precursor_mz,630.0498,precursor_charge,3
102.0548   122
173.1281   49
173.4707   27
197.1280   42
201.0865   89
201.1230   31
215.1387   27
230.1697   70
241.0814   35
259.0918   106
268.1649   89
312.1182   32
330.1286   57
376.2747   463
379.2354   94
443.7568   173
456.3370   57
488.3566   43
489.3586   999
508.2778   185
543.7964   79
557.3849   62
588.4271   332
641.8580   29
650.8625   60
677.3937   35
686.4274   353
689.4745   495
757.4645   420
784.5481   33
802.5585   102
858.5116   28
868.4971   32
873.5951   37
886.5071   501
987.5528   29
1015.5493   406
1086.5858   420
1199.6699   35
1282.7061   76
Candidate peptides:
#1 [TMT6plex]-LLTEAEEALTVLK[TMT6plex] (0.99)
Modifications: a TMT 6/10/11-plex tag on the N-terminus and a TMT 6/10/11-plex tag on K13
Theoretical neutral mass: 1887.1334 Da
Precursor error: -3.1 ppm
Backbone bonds with an ion: 11 of 12
Protein match: Nucleoporin NUP159 (NUP159, G0SBS8)
Location: 1295-1307
Taxon: Chaetomium thermophilum
Peak labels:
m/z 376.2747: y1
m/z 489.3586: y2
m/z 588.4271: y3
m/z 689.4745: y4
m/z 802.5585: y5
m/z 873.5951: y6
m/z 456.3370: b2
m/z 557.3849: b3
m/z 686.4274: b4
m/z 757.4645: b5
m/z 886.5071: b6
m/z 1015.5493: b7
m/z 1086.5858: b8
m/z 1199.6699: b9
m/z 784.5481: y5-H2O
m/z 868.4971: b6-H2O
m/z 1282.7061: b10-H2O
m/z 858.5116: a6
m/z 987.5528: a7
m/z 173.1281: TV-CO internal
m/z 197.1280: LT-H2O internal
m/z 201.0865: EA internal
m/z 201.1230: TV internal
m/z 215.1387: LT internal
m/z 241.0814: EE-H2O internal
m/z 259.0918: EE internal
m/z 312.1182: EAE-H2O internal
m/z 330.1286: EAE internal
m/z 102.0548: Imm-E
m/z 230.1697: tag ion

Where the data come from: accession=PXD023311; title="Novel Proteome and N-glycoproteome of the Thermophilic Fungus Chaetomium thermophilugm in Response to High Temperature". The material is from Thermochaetoides thermophila. Sample details: strain: CGMCC 3.17990; material: mycelium; medium: CCM medium; time: 3 days growth; temperature: 30, 50 and 55 °C mixed in one TMT set; fraction: 1. Protein cleavage by trypsin. Acquisition: HCD on Q Exactive Plus.